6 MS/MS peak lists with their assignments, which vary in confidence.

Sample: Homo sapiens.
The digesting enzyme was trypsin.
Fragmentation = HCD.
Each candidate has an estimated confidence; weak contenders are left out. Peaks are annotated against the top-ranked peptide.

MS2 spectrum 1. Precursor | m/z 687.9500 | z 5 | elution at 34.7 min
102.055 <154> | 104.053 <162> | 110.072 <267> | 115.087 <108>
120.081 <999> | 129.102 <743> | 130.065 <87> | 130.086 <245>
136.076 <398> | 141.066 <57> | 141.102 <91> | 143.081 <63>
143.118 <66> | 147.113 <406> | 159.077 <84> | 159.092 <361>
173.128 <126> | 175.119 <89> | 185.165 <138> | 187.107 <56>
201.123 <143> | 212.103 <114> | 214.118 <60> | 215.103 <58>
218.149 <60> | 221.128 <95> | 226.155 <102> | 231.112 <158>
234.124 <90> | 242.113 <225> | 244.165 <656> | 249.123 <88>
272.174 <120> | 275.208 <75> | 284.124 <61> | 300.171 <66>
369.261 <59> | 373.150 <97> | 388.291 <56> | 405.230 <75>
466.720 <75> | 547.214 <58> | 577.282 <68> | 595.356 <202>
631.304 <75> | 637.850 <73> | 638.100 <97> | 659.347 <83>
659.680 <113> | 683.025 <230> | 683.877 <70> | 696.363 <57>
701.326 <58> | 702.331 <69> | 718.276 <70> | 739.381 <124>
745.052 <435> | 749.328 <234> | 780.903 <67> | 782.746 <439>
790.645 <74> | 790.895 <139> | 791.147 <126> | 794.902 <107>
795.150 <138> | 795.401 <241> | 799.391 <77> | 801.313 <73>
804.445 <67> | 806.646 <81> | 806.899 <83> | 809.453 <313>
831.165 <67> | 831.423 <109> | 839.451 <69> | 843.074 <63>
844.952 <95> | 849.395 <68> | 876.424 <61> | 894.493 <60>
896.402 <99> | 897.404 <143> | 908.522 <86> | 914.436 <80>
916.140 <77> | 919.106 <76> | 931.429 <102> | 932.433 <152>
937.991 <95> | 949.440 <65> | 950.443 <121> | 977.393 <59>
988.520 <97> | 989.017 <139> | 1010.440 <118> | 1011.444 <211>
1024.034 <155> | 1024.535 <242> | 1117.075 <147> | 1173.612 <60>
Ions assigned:
mz,ion
147.11,y1
780.90,y12++
844.95,y13++
937.99,y14++
988.52,y15++
659.35,y15+++
1024.03,y16++
683.03,y16+++
1117.08,y17++
745.05,y17+++
1173.61,y18++
782.75,y18+++
839.45,y20+++
159.08,b2
977.39,b10
129.10,y1-H2O
130.09,y1-NH3
141.07,b2-H2O
242.11,b3-H2O
547.21,int PNGYD
104.05,M immonium
136.08,Y immonium
159.09,W immonium
659.68,y15+++ isotope
989.02,y15++ isotope
1024.54,y16++ isotope
Best candidate: ASTPNGYDNGIIWATWKTRWYSMKKTTMK
Match confidence: 0.90
Bond coverage: 11 of 28
Source protein: Fibrinogen gamma chain (FGG, P02679)
Species: Homo sapiens
Measured neutral mass: 3434.714 Da

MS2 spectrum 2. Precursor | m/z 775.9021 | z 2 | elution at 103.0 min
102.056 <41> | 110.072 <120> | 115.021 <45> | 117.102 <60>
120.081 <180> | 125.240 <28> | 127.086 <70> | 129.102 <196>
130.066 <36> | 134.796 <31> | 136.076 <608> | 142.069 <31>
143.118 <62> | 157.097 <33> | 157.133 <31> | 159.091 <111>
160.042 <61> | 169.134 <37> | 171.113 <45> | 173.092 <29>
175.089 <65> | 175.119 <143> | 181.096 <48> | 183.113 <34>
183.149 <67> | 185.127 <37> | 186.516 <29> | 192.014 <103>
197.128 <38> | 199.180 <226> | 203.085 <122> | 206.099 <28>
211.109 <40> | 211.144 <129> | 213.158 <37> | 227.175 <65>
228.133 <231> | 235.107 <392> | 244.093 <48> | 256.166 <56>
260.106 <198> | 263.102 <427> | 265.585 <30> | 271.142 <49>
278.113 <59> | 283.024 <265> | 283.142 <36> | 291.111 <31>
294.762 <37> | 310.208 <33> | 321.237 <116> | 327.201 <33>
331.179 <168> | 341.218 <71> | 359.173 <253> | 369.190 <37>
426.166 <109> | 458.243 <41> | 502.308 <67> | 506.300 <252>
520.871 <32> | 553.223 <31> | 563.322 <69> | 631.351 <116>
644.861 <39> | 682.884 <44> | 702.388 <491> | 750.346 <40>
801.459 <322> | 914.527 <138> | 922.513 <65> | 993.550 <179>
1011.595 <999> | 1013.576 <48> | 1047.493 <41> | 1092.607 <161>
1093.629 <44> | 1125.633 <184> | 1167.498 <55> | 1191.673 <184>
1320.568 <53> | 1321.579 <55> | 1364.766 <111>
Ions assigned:
mz,ion
175.12,y1
502.31,y4
631.35,y5
702.39,y6
801.46,y7
1011.60,y9
506.30,y9++
1125.63,y10
563.32,y10++
263.10,b2
426.17,b3
750.35,b6
235.11,a2
143.12,int VA-CO
171.11,int VA
183.15,int PL-CO
211.14,int PL
213.16,int LV
278.11,int YN
102.06,E immonium
120.08,F immonium
136.08,Y immonium
Best candidate: DFYNPLVAEAQKR
Match confidence: 0.99
Bond coverage: 8 of 12
Source protein: Claudin-6 (CLDN6, P56747)
Species: Homo sapiens
Measured neutral mass: 1549.790 Da

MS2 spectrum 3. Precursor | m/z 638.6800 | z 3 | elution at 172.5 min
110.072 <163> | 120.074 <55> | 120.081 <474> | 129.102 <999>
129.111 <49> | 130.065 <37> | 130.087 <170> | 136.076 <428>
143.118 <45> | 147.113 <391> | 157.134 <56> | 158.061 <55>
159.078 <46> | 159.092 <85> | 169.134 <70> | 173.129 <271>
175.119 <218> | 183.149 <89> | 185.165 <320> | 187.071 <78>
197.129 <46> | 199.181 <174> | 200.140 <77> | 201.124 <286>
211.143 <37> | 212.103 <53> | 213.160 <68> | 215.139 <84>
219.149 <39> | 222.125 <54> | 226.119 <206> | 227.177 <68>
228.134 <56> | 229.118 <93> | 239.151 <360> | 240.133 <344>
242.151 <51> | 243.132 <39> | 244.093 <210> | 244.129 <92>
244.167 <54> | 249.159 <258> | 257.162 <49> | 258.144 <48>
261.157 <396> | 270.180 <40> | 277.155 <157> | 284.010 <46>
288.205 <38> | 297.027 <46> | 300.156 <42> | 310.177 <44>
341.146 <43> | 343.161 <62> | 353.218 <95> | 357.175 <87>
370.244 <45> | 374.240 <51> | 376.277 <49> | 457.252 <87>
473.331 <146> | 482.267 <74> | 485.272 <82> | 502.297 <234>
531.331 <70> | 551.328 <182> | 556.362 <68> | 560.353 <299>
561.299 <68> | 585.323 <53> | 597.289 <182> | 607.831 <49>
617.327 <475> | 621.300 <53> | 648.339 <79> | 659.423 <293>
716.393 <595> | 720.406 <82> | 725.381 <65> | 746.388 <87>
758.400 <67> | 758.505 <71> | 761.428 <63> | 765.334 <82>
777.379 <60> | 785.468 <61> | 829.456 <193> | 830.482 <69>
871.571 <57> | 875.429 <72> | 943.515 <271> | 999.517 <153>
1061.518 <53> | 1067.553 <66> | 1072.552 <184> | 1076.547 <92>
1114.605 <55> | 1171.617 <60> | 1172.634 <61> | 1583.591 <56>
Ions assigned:
mz,ion
147.11,y1
261.16,y2
374.24,y3
502.30,y4
617.33,y5
716.39,y6
943.52,y8
1072.55,y9
1171.62,y10
257.16,b2
370.24,b3
129.10,y1-H2O
130.09,y1-NH3
244.13,y2-NH3
485.27,y4-NH3
300.16,y5-H2O++
239.15,b2-H2O
240.13,b2-NH3
120.08,b2-H2O++
353.22,b3-NH3
482.27,b4-NH3
597.29,b5-NH3
725.38,b6-NH3
1067.55,b9-NH3
343.16,int VEN
357.18,int ENL
Best candidate: QKLEDKVENLVDQLNK at M+1
Match confidence: 0.90
Bond coverage: 11 of 15
Source protein: Thyroid receptor-interacting protein 11 (TRIP11, Q15643)
Species: Homo sapiens
Measured neutral mass: 1913.018 Da (M+1 peak)

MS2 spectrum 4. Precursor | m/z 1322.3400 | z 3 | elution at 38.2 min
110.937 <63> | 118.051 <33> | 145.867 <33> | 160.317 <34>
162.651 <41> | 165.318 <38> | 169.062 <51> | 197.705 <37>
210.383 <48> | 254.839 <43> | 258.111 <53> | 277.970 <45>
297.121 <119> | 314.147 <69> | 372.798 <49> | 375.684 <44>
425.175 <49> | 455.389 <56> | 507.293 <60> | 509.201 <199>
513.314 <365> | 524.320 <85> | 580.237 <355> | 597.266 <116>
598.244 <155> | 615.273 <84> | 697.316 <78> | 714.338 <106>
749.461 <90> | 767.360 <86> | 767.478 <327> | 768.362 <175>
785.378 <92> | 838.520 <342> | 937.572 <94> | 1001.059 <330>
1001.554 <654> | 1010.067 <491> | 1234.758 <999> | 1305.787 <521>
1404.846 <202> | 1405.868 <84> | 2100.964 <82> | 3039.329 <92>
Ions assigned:
mz,ion
767.48,y7
838.52,y8
937.57,y9
1234.76,y12
1305.79,y13
1404.85,y14
1010.07,y20++
1001.06,y20-H2O++
1001.55,y20-NH3++
258.11,int QE
314.15,int QGQ
524.32,int PALNK
Best candidate: FFDANYDGKDYDPVAARQGQETAVAPSLVAPALNKPK at M+1
Match confidence: 0.60
Lower-ranked matches: anything else (0.40)
Measured neutral mass: 3963.998 Da (M+1 peak)

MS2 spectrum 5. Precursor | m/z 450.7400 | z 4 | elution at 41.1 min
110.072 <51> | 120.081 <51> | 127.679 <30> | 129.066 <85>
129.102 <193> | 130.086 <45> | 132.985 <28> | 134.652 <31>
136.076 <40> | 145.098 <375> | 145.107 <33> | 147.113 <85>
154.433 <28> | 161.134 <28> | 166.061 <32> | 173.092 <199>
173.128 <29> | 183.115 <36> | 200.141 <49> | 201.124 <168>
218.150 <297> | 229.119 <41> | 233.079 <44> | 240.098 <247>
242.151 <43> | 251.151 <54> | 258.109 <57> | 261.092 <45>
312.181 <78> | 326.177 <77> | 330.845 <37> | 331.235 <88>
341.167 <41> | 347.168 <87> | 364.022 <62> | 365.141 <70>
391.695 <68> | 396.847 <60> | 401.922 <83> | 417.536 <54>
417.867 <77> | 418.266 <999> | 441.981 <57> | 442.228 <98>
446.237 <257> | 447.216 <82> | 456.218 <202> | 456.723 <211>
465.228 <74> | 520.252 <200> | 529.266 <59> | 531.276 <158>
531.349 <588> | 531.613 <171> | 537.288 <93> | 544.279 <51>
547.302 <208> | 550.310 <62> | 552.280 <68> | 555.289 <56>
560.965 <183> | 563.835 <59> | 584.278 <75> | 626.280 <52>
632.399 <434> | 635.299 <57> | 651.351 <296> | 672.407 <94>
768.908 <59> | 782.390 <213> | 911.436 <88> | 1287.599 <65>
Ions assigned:
mz,ion
147.11,y1
218.15,y2
331.24,y3
418.27,y4
531.35,y5
632.40,y6
173.09,b2
552.28,b5
651.35,b6
326.18,b6++
782.39,b7
391.70,b7++
911.44,b8
456.22,b8++
520.25,b9++
584.28,b10++
129.10,y1-H2O
130.09,y1-NH3
200.14,y2-H2O
201.12,y2-NH3
447.22,b8-H2O++
626.28,b11-NH3++
145.10,a2
446.24,parent-NH3++++
229.12,int EV
240.10,int EQ-H2O
251.15,int IH
258.11,int EQ
261.09,int ME
110.07,H immonium
456.72,b8++ isotope
Best candidate: TAIHEVMEQQTISIAK at M+1
Match confidence: 0.90
Bond coverage: 12 of 15
Source protein: DNA replication licensing factor MCM7 (MCM7, P33993)
Species: Homo sapiens
Measured neutral mass: 1798.931 Da (M+1 peak)

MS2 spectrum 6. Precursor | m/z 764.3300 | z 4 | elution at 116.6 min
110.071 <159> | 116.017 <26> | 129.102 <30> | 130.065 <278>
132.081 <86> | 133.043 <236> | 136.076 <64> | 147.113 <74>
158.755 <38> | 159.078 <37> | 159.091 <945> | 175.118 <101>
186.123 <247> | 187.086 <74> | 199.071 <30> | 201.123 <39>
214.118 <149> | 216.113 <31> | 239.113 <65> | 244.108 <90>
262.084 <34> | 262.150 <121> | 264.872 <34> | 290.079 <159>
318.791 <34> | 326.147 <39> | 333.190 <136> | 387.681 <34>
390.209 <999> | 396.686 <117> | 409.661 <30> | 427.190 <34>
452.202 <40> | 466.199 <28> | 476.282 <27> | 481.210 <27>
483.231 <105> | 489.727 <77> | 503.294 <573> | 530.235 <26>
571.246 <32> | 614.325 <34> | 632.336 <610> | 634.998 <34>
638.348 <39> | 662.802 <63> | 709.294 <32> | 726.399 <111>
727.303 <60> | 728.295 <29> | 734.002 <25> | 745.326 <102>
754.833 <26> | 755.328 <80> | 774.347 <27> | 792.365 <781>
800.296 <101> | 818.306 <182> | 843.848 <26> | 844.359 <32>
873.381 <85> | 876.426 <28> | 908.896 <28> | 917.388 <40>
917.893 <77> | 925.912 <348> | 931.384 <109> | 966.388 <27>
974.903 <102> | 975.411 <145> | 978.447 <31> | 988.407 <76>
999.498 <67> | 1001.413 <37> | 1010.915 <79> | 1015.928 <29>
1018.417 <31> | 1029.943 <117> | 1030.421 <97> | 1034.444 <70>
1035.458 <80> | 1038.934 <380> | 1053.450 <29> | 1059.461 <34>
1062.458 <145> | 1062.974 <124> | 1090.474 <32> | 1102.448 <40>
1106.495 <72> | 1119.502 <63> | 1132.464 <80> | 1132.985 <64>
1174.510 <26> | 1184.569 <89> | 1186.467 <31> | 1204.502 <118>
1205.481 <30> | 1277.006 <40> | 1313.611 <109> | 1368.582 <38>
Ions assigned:
mz,ion
175.12,y1
262.15,y2
333.19,y3
390.21,y4
503.29,y5
632.34,y6
792.37,y7
396.69,y7++
978.45,y8
489.73,y8++
1035.46,y9
1106.50,y10
1368.58,y12
925.91,y16++
1062.46,y19++
326.15,b3
427.19,b4
571.25,b6
818.31,b8
409.66,b8++
931.38,b9
466.20,b9++
988.41,b10
1204.50,b12
843.85,b16++
917.39,b17++
974.90,b18++
1038.93,b20++
614.33,y6-H2O
774.35,y7-H2O
387.68,y7-H2O++
481.21,y8-NH3++
1053.45,y19-H2O++
800.30,b8-H2O
1186.47,b12-H2O
908.90,b17-NH3++
966.39,b18-NH3++
1001.41,b19-H2O++
1029.94,b20-H2O++
1030.42,b20-NH3++
216.11,int GW-CO
239.11,int TH
244.11,int GW
262.08,int C[Carbamidomethyl]E-CO
290.08,int C[Carbamidomethyl]E
483.23,int DPNR
745.33,int PNRN[Deamidated]FD
110.07,H immonium
133.04,C(cam) immonium
159.09,W immonium
917.89,b17++ isotope
975.41,b18++ isotope
Best candidate: STHTGSSC[Carbamidomethyl]IGTDPNRN[Deamidated]FDAGWC[Carbamidomethyl]EIGASR
Match confidence: 0.60
Lower-ranked matches: STHTGSSC[Carbamidomethyl]IGTDPN[Deamidated]RNFDAGWC[Carbamidomethyl]EIGASR (0.40)
The doubt is over which residue is modified.
Source protein: Carboxypeptidase B (CPB1, P15086)
Species: Homo sapiens
Measured neutral mass: 3053.291 Da